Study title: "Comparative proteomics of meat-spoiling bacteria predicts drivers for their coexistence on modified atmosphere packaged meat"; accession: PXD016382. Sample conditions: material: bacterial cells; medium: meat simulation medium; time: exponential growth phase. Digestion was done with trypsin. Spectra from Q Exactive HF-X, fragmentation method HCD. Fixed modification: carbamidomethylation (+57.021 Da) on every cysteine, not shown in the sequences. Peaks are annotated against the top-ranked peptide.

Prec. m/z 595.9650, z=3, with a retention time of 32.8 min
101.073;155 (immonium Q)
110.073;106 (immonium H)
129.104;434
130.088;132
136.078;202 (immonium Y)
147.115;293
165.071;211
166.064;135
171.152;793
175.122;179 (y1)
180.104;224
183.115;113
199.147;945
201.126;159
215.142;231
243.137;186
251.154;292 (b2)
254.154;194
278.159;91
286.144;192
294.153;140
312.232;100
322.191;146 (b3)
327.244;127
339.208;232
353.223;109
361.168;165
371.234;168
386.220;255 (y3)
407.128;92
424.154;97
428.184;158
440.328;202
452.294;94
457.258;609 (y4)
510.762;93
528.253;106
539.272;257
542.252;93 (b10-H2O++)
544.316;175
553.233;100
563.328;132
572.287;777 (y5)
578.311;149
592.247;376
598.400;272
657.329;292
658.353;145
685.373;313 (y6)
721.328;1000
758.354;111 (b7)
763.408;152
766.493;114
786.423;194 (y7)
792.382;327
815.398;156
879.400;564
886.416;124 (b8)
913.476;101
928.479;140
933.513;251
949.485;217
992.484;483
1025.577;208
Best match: IHAYTGDQNTLDAPNR
Estimated confidence: 0.99
Elemental formula: C75H116N24O27
Monoisotopic mass: 1784.8442 Da
Cleavages seen: 10 of 15
Measured neutral mass: 1784.873 Da
Peptide ends: one end was not made by the enzyme